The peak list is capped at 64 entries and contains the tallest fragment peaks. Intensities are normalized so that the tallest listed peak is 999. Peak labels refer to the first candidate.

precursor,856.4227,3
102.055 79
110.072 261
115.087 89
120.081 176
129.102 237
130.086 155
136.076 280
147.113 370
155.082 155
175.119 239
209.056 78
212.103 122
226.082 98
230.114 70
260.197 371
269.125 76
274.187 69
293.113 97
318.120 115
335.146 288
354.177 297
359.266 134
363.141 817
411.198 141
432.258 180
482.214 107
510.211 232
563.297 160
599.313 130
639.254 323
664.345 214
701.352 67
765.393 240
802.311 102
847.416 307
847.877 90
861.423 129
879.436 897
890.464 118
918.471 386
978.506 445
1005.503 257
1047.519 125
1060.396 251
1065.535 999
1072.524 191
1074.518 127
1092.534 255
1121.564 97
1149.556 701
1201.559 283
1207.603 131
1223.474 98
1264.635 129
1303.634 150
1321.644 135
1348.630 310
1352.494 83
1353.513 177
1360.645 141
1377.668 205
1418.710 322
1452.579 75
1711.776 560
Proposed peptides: none found
Observed mass: 2566.246 Da

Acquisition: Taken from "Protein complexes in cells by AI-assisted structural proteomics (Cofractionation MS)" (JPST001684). Biological source: Bacillus subtilis subsp. subtilis str. 168. Recorded for this sample: strain: 168. Proteolysis was carried out with trypsin. The instrument used was Q Exactive.